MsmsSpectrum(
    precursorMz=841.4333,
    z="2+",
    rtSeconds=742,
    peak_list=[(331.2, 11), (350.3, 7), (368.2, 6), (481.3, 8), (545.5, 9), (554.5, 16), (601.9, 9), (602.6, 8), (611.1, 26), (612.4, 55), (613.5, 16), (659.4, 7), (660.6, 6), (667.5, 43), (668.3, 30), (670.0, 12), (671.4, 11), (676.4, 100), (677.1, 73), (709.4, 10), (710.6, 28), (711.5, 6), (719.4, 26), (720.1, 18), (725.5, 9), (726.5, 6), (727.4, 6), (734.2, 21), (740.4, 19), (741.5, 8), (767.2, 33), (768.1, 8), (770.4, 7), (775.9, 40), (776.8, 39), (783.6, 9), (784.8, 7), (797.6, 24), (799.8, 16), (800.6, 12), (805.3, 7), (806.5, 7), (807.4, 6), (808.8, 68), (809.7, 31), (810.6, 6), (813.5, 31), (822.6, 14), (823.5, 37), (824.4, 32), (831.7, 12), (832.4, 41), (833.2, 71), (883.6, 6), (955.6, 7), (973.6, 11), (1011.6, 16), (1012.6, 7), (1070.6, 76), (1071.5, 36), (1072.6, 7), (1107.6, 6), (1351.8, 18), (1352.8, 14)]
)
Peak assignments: 612.4: y(5); 727.4: y(6) +D; 883.6: y(7) +R; 1011.6: y(8) +K; 1351.8: y(11) +PNE; 676.4: y(11)++; 734.2: y(12)++ +D; 331.2: b(3) +SKD; 671.4: b(6) +PNE; 955.6: b(8) +KR; 1070.6: b(9) +D; 670.0: b(11)++ +HM; 719.4: b(12)++ +V; 775.9: b(13)++ +L; 709.4: y(6)-H2O; 832.4: p-H2O++; 613.5: y(5) iso1; 1012.6: y(8) iso1; 1071.5: b(9) iso1; 1352.8: y(11) iso1
Rank 1: SKDPNEKRDHMVLL, probability 99%
Modifications: none
Molecular formula: C71H120N22O23S
From protein: Green fluorescent protein (GFP, P42212)
Organism: Aequorea victoria
Observed mass: 1680.852 Da
Residues whose order the peaks leave open: S1-K2, P4-E6, H10-M11

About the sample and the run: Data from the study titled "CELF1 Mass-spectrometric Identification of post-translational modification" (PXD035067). The material is from Homo sapiens. Recorded for this sample: strain: MCF-10A; material: cells, GFP-CELF1 immunoprecipitate gel band; genotype: overexpression of GFP-tagged wild-type CELF1; extract: chymotrypsin digest. The protein sample was treated with chymotrypsin for digestion. The spectra come from Orbitrap Fusion Lumos, and fragmentation was by CID. Fragment m/z values are accurate only to about 0.5.